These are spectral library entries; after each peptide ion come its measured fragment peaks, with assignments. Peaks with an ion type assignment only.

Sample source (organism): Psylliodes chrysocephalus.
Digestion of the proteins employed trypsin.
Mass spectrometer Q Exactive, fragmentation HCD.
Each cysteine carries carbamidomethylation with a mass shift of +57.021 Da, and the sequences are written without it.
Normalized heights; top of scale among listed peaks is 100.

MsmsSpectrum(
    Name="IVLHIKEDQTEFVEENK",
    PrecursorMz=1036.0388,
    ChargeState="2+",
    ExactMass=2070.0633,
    Mz=[1810.930, 1745.841, 1681.875, 1608.776, 1552.836, 1495.690, 1478.667, 1453.752, 1367.598, 1349.591, 1306.693, 1238.560, 1123.520, 1106.503, 1076.603, 995.469, 979.492, 977.460, 963.479, 962.985, 948.548, 929.962, 921.443, 905.969, 894.417, 877.398, 873.419, 841.436, 833.528, 815.520, 776.926, 765.380, 727.392, 718.879, 718.390, 704.485, 653.856, 618.314, 611.279, 576.385, 548.388, 519.242, 501.237, 463.302, 435.309, 390.196, 372.188, 364.235, 326.245, 261.156, 251.150, 244.129, 223.155, 213.159, 185.165],
    I=[15.7, 12.7, 21.4, 42.2, 29.6, 82.7, 4.5, 22.7, 35.7, 8.6, 22.0, 22.1, 18.0, 11.0, 12.5, 12.6, 10.0, 9.1, 13.6, 10.4, 20.7, 52.6, 4.7, 14.2, 8.4, 13.2, 72.3, 18.9, 11.0, 9.0, 11.8, 24.1, 14.1, 4.5, 4.1, 13.2, 8.8, 27.6, 4.5, 73.9, 19.5, 53.0, 14.4, 100.0, 35.1, 27.0, 19.4, 13.3, 4.9, 49.0, 34.7, 9.3, 16.9, 23.9, 17.6],
    label=["b15", "y14", "b14", "y13", "b13", "y12", "y12-17", "b12", "y11", "y11-18", "b11", "y10", "y9", "y9-17", "b9", "y8", "y16^2", "y8-18", "b16^2 iso1", "b16^2", "b8", "y15^2", "y15-17^2", "b15^2", "y7", "y7-17", "y14^2", "b14^2", "b7", "b7-18", "b13^2", "y6", "b12^2", "b12-17^2", "b12-18^2", "b6", "b11^2", "y5", "y10-17^2", "b5", "a5", "y4", "y4-18", "b4", "a4", "y3", "y3-18", "int. LHI", "b3", "y2", "int. LH", "y2-17", "int. LH-28", "b2", "a2"]
)
Posterior probability: 0.99

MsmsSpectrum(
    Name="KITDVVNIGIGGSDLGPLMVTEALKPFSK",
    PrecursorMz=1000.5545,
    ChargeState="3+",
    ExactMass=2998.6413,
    Mz=[1947.020, 1630.921, 1539.838, 1517.842, 1482.815, 1460.820, 1379.754, 1369.735, 1363.769, 1250.681, 1222.169, 1172.636, 1119.646, 1115.622, 1110.659, 1059.069, 1053.633, 1030.555, 1020.572, 994.876, 974.018, 945.506, 940.550, 919.526, 883.526, 875.490, 866.492, 855.526, 818.949, 815.967, 810.433, 790.487, 770.437, 759.425, 753.418, 730.914, 719.445, 685.373, 656.400, 625.846, 606.361, 560.326, 557.330, 510.791, 478.266, 458.261, 415.220, 342.185, 317.109, 316.151, 302.134, 268.166, 242.186, 234.145, 211.144],
    I=[7.2, 6.0, 33.3, 37.5, 21.7, 32.2, 9.5, 26.0, 8.1, 35.4, 11.4, 14.5, 49.2, 9.1, 6.2, 32.9, 36.0, 6.8, 63.9, 13.1, 21.0, 6.2, 20.8, 19.1, 51.0, 11.8, 12.4, 6.7, 12.5, 12.7, 6.7, 22.5, 21.2, 30.5, 7.3, 41.1, 15.1, 10.1, 29.1, 10.2, 29.8, 6.2, 21.5, 6.5, 100.0, 10.6, 10.3, 6.8, 8.5, 5.4, 5.6, 9.0, 8.4, 13.4, 8.2],
    label=["y19", "y15", "b16", "y14", "b15", "y13", "y27^2", "b14", "y12", "y11", "y24^2", "y23^2", "y10", "y22^2", "b11", "y21^2", "b10", "y20^2", "y9", "p-17^3", "y19^2", "y18^2", "b9", "y8", "b8", "b18^2", "b8-17", "a8", "b17^2", "y15^2", "b17-17^2", "y7", "b7", "y14^2", "b7-17", "y13^2", "y6", "b14^2", "b6", "y11^2", "y5", "y10^2", "b5", "y9^2", "y4", "b4", "int. TDVV", "int. PLM", "int. GGSD", "int. TDV", "int. TEA", "int. LGP", "b2", "y2", "int. PL"]
)
Posterior probability: 0.99

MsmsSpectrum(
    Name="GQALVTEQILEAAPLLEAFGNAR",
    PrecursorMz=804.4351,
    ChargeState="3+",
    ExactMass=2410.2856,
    Mz=[1471.766, 1358.697, 1324.698, 1253.652, 1229.656, 1182.627, 1158.632, 1087.589, 1070.558, 1069.568, 990.542, 940.505, 923.478, 877.452, 827.423, 809.415, 764.367, 699.373, 635.325, 570.315, 564.287, 544.298, 524.306, 472.243, 469.277, 453.272, 452.250, 441.281, 417.220, 370.209, 360.198, 359.156, 353.180, 342.213, 324.229, 314.171, 284.197, 282.182, 257.124, 243.134, 242.149, 240.135, 240.098, 227.176, 215.140, 213.160, 211.144, 201.124, 201.087, 199.181, 186.088, 185.128, 183.149, 175.119, 169.098, 169.061],
    I=[6.3, 8.0, 5.5, 4.2, 7.8, 6.3, 11.8, 100.0, 2.5, 4.2, 10.1, 14.5, 2.2, 29.7, 6.3, 2.4, 45.3, 1.9, 33.3, 2.4, 25.0, 27.6, 5.2, 6.0, 15.6, 12.0, 2.0, 2.4, 22.7, 14.5, 2.2, 5.4, 2.1, 5.3, 8.2, 5.6, 2.4, 2.4, 32.0, 11.1, 4.5, 2.0, 1.9, 2.5, 9.0, 4.4, 23.7, 4.8, 4.7, 2.0, 20.6, 4.4, 23.2, 7.2, 2.2, 5.6],
    label=["y14", "y13", "b13", "b12", "y12", "b11", "y11", "y10", "y10-17", "y10-18", "y9", "b9", "b9-17", "y8", "b8", "b8-18", "y7", "b7", "y6", "b6", "y5", "y10^2", "int. PLLEA", "int. TEQI", "b5", "int. PLLE", "b5-17", "a5", "y4", "b4", "y3", "int. TEQ", "b4-17", "a4", "int. PLL", "int. LEA", "int. ALV", "int. APL", "b3", "int. LE", "int. QI", "int. AAP", "b3-17", "int. IL", "int. LE-28", "int. LV", "int. PL", "int. VT", "int. EA", "int. IL-28", "b2", "int. AL", "int. PL-28", "y1", "int. AP", "b2-17"]
)
Posterior probability: 0.99

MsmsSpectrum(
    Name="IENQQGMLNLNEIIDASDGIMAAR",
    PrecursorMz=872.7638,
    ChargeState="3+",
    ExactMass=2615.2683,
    Mz=[1475.724, 1384.650, 1367.625, 1361.675, 1232.635, 1141.568, 1119.547, 1101.540, 1028.485, 1011.465, 1006.458, 988.447, 914.438, 891.436, 820.398, 801.353, 784.327, 733.366, 670.317, 618.339, 613.294, 596.266, 561.319, 485.237, 471.218, 470.262, 448.234, 371.166, 357.176, 342.203, 317.193, 300.155, 246.156, 244.093, 243.134, 243.108, 229.116, 228.134, 226.082, 215.139],
    I=[6.0, 14.1, 8.3, 6.1, 19.2, 12.5, 89.0, 5.5, 15.5, 9.4, 100.0, 5.9, 12.8, 49.0, 56.2, 15.8, 15.2, 28.9, 7.5, 54.8, 18.9, 5.3, 6.0, 11.6, 10.6, 4.3, 29.9, 5.2, 25.0, 4.0, 14.2, 6.8, 11.0, 20.6, 15.9, 8.8, 7.4, 13.9, 8.5, 11.6],
    label=["y14", "b12", "b12-17", "y13", "y12", "b10", "y11", "y11-18", "b9", "b9-17", "y10", "y10-18", "b8", "y9", "y8", "b7", "b7-17", "y7", "b6", "y6", "b5", "b5-17", "y5", "b4", "int. NLNE", "int. LNEI", "y4", "int. NQQ", "b3", "int. IID", "y3", "int. IDA", "y2", "int. EN", "b2", "int. NQ", "int. ID", "int. LN", "int. EN-18", "a2"]
)
Posterior probability: 0.99

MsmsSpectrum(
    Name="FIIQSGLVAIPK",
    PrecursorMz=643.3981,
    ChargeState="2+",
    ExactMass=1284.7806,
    Mz=[1025.637, 912.551, 895.527, 894.539, 784.493, 697.462, 527.356, 502.302, 485.273, 456.778, 447.774, 442.266, 386.203, 374.243, 355.235, 341.218, 329.181, 270.181, 261.160, 258.144, 244.165, 242.150, 233.165, 227.176, 226.155, 216.097, 213.159, 199.180, 185.164, 147.113, 129.102, 120.081, 101.071],
    I=[19.7, 18.3, 8.5, 2.0, 29.0, 9.0, 4.8, 2.0, 2.8, 2.1, 7.8, 2.2, 2.7, 6.2, 2.2, 6.3, 3.6, 1.7, 67.8, 2.6, 54.3, 18.3, 100.0, 12.1, 7.6, 2.0, 2.0, 13.8, 2.9, 6.4, 8.6, 34.1, 2.9],
    label=["y10", "y9", "y9-17", "y9-18", "y8", "y7", "y5", "b4", "b4-17", "y9^2", "y9-18^2", "int. IIQS", "int. IQSG", "b3", "int. IIQ", "int. GLVA", "int. IQS", "int. GLV", "b2", "int. SGL", "y2", "int. IQ", "a2", "int. II", "y2-18", "int. QS", "int. LV", "int. II-28", "int. LV-28", "y1", "y1-18", "imm. F", "imm. Q"]
)
Posterior probability: 0.99